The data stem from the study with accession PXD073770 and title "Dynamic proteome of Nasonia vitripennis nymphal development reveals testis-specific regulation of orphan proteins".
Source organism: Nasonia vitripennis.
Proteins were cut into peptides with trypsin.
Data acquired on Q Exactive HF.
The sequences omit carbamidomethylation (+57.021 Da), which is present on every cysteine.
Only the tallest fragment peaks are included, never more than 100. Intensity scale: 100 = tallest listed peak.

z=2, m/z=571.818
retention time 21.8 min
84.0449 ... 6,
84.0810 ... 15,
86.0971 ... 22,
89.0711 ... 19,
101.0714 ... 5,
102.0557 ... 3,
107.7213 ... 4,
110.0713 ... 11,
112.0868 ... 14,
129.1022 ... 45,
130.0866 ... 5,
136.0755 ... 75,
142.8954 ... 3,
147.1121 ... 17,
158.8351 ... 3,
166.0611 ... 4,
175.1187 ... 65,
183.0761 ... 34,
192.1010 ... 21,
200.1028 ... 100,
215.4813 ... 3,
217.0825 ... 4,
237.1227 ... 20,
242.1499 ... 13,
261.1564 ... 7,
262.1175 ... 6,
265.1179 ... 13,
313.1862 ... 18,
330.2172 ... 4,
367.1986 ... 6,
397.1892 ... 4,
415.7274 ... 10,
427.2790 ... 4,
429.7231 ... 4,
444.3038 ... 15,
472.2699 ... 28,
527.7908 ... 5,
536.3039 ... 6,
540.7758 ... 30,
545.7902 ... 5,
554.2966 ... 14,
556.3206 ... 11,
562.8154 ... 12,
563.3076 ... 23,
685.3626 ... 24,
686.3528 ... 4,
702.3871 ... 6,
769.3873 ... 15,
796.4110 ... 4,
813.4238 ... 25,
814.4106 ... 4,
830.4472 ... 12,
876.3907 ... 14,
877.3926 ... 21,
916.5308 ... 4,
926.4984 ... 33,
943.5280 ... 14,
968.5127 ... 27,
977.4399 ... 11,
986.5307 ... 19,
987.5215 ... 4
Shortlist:
1) AQLQEEIRR (prob. 99%)
Modified residues: none
Molecular formula: C47H83N17O16
Backbone bonds with an ion: 6 of 8
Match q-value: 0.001
Measured neutral mass: 1141.621 Da
Peaks accounted for:
- 84.04: Imm-E-H2O
- 86.10: Imm-L/I
- 101.07: Imm-Q
- 102.06: Imm-E
- 112.09: Imm-R-NH3
- 175.12: y1
- 183.08: b2-NH3
- 200.10: b2
- 242.15: int(QL)
- 313.19: b3
- 415.73: y6++
- 427.28: y3-NH3
- 444.30: y3
- 472.27: y7++
- 527.79: y8-NH3++
- 536.30: y8++
- 556.32: y4-NH3
- 562.82: p-H2O++
- 563.31: p-NH3++
- 685.36: y5-NH3
- 702.39: y5
- 813.42: y6-NH3
- 830.45: y6
- 926.50: y7-NH3
- 943.53: y7
- 968.51: b8